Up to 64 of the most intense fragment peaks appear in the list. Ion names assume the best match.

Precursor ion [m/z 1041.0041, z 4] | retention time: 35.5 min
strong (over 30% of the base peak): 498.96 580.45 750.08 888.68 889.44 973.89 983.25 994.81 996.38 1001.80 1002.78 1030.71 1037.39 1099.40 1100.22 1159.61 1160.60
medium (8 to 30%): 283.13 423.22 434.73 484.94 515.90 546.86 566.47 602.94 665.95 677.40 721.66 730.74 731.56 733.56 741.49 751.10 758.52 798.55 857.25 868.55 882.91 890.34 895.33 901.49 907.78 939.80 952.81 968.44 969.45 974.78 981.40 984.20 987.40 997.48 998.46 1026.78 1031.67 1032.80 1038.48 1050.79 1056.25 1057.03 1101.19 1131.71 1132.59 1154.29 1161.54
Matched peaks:
580.45,y4
677.40,y5
1030.71,y8
515.90,y8 2+
1050.79,y18 2+
1099.40,y19 2+
888.68,y24 3+
907.78,y25 3+
1001.80,y28 3+
1056.25,y29 3+
423.22,b3
868.55,b7
434.73,b7 2+
996.38,b8
498.96,b8 2+
1159.61,b9
721.66,b12 2+
750.08,b13 2+
798.55,b14 2+
983.25,b18 2+
952.81,b27 3+
997.48,b8 M+1
1160.60,b9 M+1
Candidate peptides:
  RHEPYGQQYPGQGPPSGQPPYGGHQPGLYPQQPNYKR	confident, 99%
Modifications: none
Chemical formula: C187H266N56O54
Monoisotopic mass: 4159.9790 Da
Mass error: +2.0 ppm
Explained intensity: 49%
Backbone bonds with an ion: 13 of 36
Species: Homo sapiens
Order taken from the database: R1-E3, P4-Q7, P10-Q12, P15-Q18, P20-G27, L28-Y29, P30-Q32, N34-R37

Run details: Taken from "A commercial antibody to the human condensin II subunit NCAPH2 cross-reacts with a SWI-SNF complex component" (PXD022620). Origin (species): Homo sapiens. Conditions of this sample: extract: on-bead tryptic digest of immunoprecipitate; method: Orbitrap Fusion. The proteins had been digested by trypsin. Precursors were fragmented using HCD. Fragment masses are of low resolution, good to about 0.5 m/z.